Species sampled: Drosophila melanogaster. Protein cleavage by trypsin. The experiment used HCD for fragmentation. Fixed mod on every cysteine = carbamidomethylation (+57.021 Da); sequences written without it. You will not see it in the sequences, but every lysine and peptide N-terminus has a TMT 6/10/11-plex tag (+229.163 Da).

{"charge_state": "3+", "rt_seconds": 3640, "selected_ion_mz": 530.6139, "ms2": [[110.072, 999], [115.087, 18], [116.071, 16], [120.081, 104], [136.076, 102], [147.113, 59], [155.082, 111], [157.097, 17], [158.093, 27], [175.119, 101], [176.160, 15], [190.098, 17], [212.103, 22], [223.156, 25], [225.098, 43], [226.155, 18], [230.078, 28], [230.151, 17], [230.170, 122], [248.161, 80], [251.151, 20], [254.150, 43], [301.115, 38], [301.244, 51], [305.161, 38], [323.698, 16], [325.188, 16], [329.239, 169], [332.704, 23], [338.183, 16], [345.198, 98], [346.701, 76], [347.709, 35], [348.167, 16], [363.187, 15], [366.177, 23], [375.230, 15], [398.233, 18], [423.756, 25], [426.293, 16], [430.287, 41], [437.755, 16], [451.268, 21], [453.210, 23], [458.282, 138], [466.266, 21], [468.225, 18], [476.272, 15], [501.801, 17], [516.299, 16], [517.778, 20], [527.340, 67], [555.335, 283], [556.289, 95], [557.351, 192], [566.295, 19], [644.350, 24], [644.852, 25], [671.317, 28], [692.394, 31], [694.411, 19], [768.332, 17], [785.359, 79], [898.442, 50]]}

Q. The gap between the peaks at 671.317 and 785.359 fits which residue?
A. Subtraction gives 114.042, which matches the residue mass of asparagine (N) (114.043).

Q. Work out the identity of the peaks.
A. 110.072: H immonium, 120.081: F immonium, 136.076: Y immonium, 158.093: y1-NH3, 175.119: y1, 223.156: internal HL-CO, 230.078: internal ND, 230.170: whole tag, 251.151: internal HL, 301.115: internal NDA, 301.244: a1, 305.161: y2-NH3, 329.239: b1, 346.701: b4²⁺, 426.293: b2, 468.225: y3-NH3, 517.778: b7²⁺, 527.340: a3, 555.335: b3, 556.289: y4, 671.317: y5, 692.394: b4, 768.332: y6-NH3, 785.359: y6, 898.442: y7

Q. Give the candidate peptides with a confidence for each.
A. VPEHLNDAYFR
Match probability: 99%

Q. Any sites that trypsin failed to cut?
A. No missed cleavages.

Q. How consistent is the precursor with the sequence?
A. Theoretical m/z 530.6140; mass error -0.1 ppm.

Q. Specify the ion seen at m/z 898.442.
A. The annotation at m/z 898.442 is y7, which stands for the last 7 residues (LNDAYFR), charge 1+.